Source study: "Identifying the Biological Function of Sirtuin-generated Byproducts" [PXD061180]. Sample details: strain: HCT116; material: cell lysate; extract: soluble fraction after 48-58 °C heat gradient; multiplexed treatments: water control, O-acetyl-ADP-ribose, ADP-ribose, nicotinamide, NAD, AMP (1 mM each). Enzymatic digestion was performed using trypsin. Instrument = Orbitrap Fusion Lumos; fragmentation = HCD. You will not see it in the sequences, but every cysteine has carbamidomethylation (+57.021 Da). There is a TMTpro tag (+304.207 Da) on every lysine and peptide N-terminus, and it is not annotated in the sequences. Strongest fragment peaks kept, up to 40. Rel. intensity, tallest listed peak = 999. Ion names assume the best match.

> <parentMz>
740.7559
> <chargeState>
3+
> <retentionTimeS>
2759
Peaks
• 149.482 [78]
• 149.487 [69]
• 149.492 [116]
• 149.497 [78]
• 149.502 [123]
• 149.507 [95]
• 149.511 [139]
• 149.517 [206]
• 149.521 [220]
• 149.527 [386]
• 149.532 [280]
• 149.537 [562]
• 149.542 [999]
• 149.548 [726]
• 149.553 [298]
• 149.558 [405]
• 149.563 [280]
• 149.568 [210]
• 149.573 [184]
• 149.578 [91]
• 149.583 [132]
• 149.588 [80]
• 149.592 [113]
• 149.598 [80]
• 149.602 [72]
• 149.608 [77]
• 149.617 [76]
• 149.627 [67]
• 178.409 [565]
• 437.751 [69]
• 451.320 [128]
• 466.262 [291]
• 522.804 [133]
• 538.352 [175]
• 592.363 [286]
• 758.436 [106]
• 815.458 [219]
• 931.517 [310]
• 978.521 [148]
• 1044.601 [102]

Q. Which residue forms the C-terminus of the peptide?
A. The residue is lysine (K).

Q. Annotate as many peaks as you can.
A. 451.320 is y1 +K, 538.352 is y2 +S, 758.436 is y4 +GY, 815.458 is y5 +G, 978.521 is y6 +Y, 592.363 is b3 +SVT, 931.517 is b7, 1044.601 is b8 +I

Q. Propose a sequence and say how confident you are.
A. SVTPQGGIVVYGGYSK [almost certain, 99%]

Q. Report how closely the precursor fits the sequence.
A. Referenced to the computed m/z of 740.7555, the error is +0.5 ppm.